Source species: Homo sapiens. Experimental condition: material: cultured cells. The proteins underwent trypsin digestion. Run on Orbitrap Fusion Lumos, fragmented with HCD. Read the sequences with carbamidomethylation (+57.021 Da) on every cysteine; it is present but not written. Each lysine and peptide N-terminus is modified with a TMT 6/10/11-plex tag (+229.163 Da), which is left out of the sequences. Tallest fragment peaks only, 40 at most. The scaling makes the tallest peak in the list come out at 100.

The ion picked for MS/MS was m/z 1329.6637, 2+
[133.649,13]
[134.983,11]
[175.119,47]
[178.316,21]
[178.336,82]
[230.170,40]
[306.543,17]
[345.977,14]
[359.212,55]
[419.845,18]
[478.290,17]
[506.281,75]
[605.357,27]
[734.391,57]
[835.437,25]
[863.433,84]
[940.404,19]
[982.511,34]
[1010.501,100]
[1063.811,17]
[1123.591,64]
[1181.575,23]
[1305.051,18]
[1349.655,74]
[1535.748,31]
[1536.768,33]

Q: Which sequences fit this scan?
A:
1. EFVEEFIWPAIQSSALYEDR 0.99

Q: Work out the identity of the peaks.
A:
mz,ion
175.119,y1
230.170,whole tag
359.212,b1
478.290,a2
506.281,b2
734.391,b4
835.437,a5
863.433,b5
982.511,a6
1010.501,b6
1123.591,b7
1181.575,y10
1535.748,y13

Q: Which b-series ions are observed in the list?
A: b1, b2, b4, b5, b6 and b7.

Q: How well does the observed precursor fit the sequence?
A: The theoretical value, m/z 1329.6681, yields a relative error of -3.3 ppm.

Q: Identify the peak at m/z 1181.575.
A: The peak at m/z 1181.575 is assigned to y10, which represents the last 10 residues (IQSSALYEDR), charge 1+.